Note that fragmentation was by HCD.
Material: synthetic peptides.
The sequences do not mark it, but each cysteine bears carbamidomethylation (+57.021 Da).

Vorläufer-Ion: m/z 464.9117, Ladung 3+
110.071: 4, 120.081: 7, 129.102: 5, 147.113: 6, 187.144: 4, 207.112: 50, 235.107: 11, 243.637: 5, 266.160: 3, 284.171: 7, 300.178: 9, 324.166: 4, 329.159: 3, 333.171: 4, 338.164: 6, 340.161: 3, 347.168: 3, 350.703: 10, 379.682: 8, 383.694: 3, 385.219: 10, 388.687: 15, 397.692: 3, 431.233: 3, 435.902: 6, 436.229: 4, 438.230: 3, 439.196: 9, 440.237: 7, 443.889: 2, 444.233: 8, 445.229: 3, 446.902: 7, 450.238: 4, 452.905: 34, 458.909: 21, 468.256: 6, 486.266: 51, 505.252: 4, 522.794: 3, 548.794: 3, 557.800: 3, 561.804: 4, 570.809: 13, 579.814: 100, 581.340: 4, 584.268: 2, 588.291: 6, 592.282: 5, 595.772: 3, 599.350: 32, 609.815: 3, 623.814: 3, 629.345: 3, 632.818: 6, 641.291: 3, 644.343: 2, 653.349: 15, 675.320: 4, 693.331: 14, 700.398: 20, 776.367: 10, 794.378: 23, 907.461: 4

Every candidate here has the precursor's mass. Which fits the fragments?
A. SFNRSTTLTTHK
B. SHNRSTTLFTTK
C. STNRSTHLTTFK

The peptide is SFNRSTTLTTHK (A). Matched b and y ions per candidate: 21 for A, 3 for B and 3 for C.

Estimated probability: 99%
Ions assigned:
147.113	y1
284.171	y2
385.219	y3
486.266	y4
243.637	y4^2
599.350	y5
300.178	y5^2
700.398	y6
350.703	y6^2
522.794	y9^2
579.814	y10^2
653.349	y11^2
435.902	y11^3
235.107	b2
505.252	b4
592.282	b5
693.331	b6
347.168	b6^2
794.378	b7
397.692	b7^2
907.461	b8
623.814	b11^2
129.102	y1-H2O
266.160	y2-H2O
468.256	y4-H2O
581.340	y5-H2O
436.229	y8-NH3^2
570.809	y10-H2O^2
644.343	y11-H2O^2
675.320	b6-H2O
338.164	b6-H2O^2
776.367	b7-H2O
388.687	b7-H2O^2
445.229	b8-H2O^2
207.112	a2
458.909	precursor-H2O^3
340.161	TTH internal
110.071	immonium H
120.081	immonium F